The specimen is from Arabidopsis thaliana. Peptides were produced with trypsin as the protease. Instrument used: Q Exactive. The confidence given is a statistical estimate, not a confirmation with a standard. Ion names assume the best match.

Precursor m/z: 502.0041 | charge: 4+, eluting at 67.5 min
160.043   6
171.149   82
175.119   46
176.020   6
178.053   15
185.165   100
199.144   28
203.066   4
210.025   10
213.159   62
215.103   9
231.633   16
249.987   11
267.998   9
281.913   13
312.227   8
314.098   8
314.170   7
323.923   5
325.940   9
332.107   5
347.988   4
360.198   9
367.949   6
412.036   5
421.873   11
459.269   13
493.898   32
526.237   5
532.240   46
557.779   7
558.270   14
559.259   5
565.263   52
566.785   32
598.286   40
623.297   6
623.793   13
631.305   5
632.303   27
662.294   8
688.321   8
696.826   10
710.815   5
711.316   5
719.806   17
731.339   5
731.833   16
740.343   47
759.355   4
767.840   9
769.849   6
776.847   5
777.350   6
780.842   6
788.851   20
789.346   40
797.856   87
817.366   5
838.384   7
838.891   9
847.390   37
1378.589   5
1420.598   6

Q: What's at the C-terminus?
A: Arginine [R].

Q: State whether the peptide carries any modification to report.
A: Modifications to report: none.

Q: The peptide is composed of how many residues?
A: Length: 18 residues.

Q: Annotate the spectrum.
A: 175.119 (y1) | 231.633 (y3²⁺) | 566.785 (y10²⁺) | 632.303 (y11²⁺) | 421.873 (y11³⁺) | 696.826 (y12²⁺) | 740.343 (y13²⁺) | 493.898 (y13³⁺) | 797.856 (y14²⁺) | 532.240 (y14³⁺) | 847.390 (y15²⁺) | 565.263 (y15³⁺) | 598.286 (y16³⁺) | 631.305 (y17³⁺) | 213.159 (b2) | 312.227 (b3) | 557.779 (y10-H2O²⁺) | 558.270 (y10-NH3²⁺) | 623.297 (y11-H2O²⁺) | 623.793 (y11-NH3²⁺) | 731.339 (y13-H2O²⁺) | 731.833 (y13-NH3²⁺) | 788.851 (y14-H2O²⁺) | 789.346 (y14-NH3²⁺) | 838.384 (y15-H2O²⁺) | 185.165 (a2) | 171.149 (int VV-CO) | 199.144 (int VV) | 203.066 (int DS) | 215.103 (int VD) | 314.098 (int DSE-H2O) | 314.170 (int VVD) | 332.107 (int DSE) | 838.891 (y15-H2O²⁺ isotope)

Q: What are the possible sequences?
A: IVVVDSEMPSRGGSEMRR
How sure: 99%